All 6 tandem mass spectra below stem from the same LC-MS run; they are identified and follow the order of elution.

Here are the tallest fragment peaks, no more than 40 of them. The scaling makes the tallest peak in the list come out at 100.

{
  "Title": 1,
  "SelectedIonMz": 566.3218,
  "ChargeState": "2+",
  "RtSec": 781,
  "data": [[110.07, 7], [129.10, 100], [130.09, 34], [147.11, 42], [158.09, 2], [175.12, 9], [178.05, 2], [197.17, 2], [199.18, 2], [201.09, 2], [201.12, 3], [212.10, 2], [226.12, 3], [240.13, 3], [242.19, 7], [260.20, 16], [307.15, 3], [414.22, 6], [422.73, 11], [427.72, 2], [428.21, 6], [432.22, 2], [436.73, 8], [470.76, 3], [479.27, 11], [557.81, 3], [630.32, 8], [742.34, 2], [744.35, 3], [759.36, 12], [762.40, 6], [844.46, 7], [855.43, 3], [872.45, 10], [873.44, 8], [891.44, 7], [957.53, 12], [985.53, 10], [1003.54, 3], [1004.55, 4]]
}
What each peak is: y1 +K 147.11, y2 +L 260.20, y8 1003.54, b5 630.32, b6 +E 759.36, b7 +L 872.45, b7 2+ 436.73, b8 +L 985.53, y1-H2O 129.10, y1-NH3 130.09, y2-H2O 242.19, b5-NH3 2+ 307.15, b6-NH3 742.34, b7-H2O 2+ 427.72, b7-NH3 2+ 428.21, a8 957.53, prec-NH3 2+ 557.81, y8 M+1 1004.55
Match: KTERDELLK, probability 99%

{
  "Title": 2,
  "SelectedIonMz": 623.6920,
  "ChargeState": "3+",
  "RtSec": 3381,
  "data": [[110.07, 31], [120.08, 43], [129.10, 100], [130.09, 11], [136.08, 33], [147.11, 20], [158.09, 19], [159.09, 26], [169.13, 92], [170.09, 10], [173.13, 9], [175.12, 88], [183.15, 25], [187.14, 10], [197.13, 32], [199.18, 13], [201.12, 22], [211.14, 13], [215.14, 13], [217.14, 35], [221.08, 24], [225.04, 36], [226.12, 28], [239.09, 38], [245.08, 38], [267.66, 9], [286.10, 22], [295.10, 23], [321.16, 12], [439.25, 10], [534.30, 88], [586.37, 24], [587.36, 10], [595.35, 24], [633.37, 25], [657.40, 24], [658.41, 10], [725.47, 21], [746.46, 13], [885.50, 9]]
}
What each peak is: y1 +R 175.12, y4 +PVY 534.30, y4 2+ 267.66, y5 +V 633.37, y6 +I 746.46, y1-NH3 158.09, y2-NH3 321.16, b2-NH3 226.12, Y immonium 136.08
Match: KNANKPLLDEIVPVYR, probability 90%

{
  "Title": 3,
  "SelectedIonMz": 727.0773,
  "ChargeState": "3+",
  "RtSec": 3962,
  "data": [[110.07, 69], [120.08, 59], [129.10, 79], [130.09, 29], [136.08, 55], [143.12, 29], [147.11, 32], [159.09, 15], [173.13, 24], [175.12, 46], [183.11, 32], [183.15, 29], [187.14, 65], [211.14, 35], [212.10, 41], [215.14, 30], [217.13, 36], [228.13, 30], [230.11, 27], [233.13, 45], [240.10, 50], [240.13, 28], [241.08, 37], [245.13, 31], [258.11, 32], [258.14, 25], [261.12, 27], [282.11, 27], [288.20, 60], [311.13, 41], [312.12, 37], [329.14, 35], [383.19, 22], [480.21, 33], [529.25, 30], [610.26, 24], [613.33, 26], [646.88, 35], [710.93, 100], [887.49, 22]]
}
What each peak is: y1 +K 147.11, y7 887.49, y12 2+ 710.93, b2 +QE 258.11, b3 +A 329.14, y1-H2O 129.10, y1-NH3 130.09, b2-H2O 240.10, b2-NH3 241.08, b3-H2O 311.13, b3-NH3 312.12, a2 230.11, internal AVS-H2O 240.13, internal AVS 258.14, H immonium 110.07
Match: QEAVSMIPPLLLNVRPHHK, probability 90%

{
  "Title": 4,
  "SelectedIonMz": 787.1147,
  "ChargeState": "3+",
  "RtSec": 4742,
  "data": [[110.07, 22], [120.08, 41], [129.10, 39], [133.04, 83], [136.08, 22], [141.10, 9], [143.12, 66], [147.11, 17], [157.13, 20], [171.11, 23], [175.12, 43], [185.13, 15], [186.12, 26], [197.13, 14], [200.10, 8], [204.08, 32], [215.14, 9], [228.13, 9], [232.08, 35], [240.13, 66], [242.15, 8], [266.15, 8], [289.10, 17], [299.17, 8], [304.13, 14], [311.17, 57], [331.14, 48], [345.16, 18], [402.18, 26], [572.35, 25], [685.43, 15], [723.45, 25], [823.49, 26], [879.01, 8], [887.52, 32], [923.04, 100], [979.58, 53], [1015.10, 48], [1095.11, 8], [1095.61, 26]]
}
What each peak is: y1 +R 175.12, y6 572.35, y7 +L 685.43, y13 2+ 723.45, y15 2+ +AE 823.49, y16 2+ +Q 887.52, y17 2+ +A 923.04, y18 2+ +I 979.58, y19 2+ +A 1015.10, y20 2+ +C[Carbamidomethyl] 1095.11, b2 +GL 171.11, b3 +C[Carbamidomethyl] 331.14, b4 +A 402.18, y16-NH3 2+ 879.01, a2 143.12, internal AI-CO 157.13, internal AI 185.13, internal AQ 200.10, internal C[Carbamidomethyl]A-CO 204.08, internal LGG 228.13, internal C[Carbamidomethyl]A 232.08, internal GLA 242.15, internal GGLA 299.17, internal LC[Carbamidomethyl]A 345.16, C(cam) immonium 133.04, Y immonium 136.08
Match: GLC[Carbamidomethyl]AIAQAESLRYKLLGGLAVR, probability 90%

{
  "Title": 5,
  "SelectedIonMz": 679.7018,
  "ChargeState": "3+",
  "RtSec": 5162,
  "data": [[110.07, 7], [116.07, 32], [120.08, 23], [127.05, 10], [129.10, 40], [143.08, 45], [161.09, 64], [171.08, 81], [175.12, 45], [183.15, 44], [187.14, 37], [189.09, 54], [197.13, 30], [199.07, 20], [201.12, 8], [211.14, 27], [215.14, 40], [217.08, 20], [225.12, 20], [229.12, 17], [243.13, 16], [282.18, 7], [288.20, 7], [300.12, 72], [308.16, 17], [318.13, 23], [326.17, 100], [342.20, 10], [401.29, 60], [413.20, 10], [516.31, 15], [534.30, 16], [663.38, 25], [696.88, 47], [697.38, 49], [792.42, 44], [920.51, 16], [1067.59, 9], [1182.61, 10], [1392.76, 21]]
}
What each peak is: y1 +R 175.12, y2 +L 288.20, y3 +L 401.29, y4 +D 516.31, y5 +F 663.38, y6 +E 792.42, y7 +K 920.51, y8 +F 1067.59, y8 2+ 534.30, y9 +D 1182.61, y11 +PL 1392.76, y11 2+ 696.88, b2 +TS 189.09, b3 +E 318.13, b2-H2O 171.08, b3-H2O 300.12, b4-H2O 413.20, a2 161.09, internal LP-CO 183.15, internal LT-CO 187.14, internal LT-H2O 197.13, internal SE-H2O 199.07, internal LD-CO 201.12, internal LP 211.14, internal LT 215.14, internal SE 217.08, internal EL-H2O 225.12, internal LD 229.12, internal EL 243.13, internal PLD 326.17, internal DLL 342.20, F immonium 120.08, y11 2+ M+1 697.38
Match: TSELTLPLDFKEFDLLR, probability 99%

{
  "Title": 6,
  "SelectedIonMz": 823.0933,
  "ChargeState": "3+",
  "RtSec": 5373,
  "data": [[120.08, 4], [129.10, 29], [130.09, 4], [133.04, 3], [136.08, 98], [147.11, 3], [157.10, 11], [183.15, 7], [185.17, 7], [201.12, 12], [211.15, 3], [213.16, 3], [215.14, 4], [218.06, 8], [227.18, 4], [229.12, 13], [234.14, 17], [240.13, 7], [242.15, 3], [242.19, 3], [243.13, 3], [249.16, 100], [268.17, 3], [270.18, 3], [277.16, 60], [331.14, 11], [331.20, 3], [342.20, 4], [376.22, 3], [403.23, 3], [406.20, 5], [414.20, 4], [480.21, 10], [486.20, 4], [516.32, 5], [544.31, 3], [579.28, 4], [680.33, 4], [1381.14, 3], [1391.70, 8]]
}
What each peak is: y1 +K 147.11, y2 +S 234.14, y4 +MD 480.21, y5 +V 579.28, y6 +T 680.33, y12 1391.70, b2 +YL 277.16, b3 +V 376.22, y1-H2O 129.10, y1-NH3 130.09, a2 249.16, internal PL-CO 183.15, internal LV-CO 185.17, internal TV 201.12, internal PL 211.15, internal LV 213.16, internal LT 215.14, internal GC[Carbamidomethyl] 218.06, internal LL 227.18, internal VE 229.12, internal IK 242.19, internal EL 243.13, internal LGC[Carbamidomethyl] 331.14, internal LVE 342.20, internal PLC[Carbamidomethyl]D 486.20, C(cam) immonium 133.04, Y immonium 136.08
Match: YLVELGC[Carbamidomethyl]IKPLC[Carbamidomethyl]DLLTVMDSK, probability 90%

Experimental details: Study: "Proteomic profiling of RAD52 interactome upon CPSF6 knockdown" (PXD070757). The material is from Homo sapiens. Recorded for this sample: strain: HEK293T; material: cells; genotype: control shRNA; extract: anti-FLAG immunoprecipitation. The proteins were cleaved with trypsin. Measured on Q Exactive (HCD).